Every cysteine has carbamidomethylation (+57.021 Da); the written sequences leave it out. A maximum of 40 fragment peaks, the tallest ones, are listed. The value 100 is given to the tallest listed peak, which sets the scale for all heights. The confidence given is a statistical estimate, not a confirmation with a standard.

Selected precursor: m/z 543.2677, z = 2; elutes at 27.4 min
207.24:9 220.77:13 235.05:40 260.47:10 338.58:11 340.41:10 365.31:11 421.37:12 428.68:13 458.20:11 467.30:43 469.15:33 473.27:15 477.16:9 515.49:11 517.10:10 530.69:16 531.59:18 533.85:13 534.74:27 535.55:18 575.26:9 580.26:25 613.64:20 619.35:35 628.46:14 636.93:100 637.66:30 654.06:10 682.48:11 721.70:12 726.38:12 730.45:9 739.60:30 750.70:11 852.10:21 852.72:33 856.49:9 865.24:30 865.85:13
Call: GYDLGIEYR (99%)
Bonds covered: 3 of 8
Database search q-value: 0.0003
Neutral mass: 1084.521 Da
Assignments:
207.24 9 unassigned
220.77 13 unassigned
235.05 40 unassigned
260.47 10 unassigned
338.58 11 unassigned
340.41 10 unassigned
365.31 11 unassigned
421.37 12 unassigned
428.68 13 unassigned
458.20 11 unassigned
467.30 43 y3
469.15 33 unassigned
473.27 15 unassigned
477.16 9 unassigned
515.49 11 unassigned
517.10 10 unassigned
530.69 16 unassigned
531.59 18 unassigned
533.85 13 unassigned
534.74 27 unassigned
535.55 18 unassigned
575.26 9 unassigned
580.26 25 y4
613.64 20 unassigned
619.35 35 b6
628.46 14 unassigned
636.93 100 y5
637.66 30 unassigned
654.06 10 unassigned
682.48 11 unassigned
721.70 12 unassigned
726.38 12 unassigned
730.45 9 b7-18
739.60 30 unassigned
750.70 11 unassigned
852.10 21 unassigned
852.72 33 unassigned
856.49 9 unassigned
865.24 30 unassigned
865.85 13 unassigned

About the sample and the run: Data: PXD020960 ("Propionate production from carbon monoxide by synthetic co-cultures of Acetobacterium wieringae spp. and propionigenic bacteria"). The study covers Acetobacterium wieringae and Anaerotignum neopropionicum DSM 3847. Protease: trypsin. Which instrument and fragmentation? LTQ Orbitrap and CID. Low-resolution MS/MS; allow 0.5 m/z on fragment masses.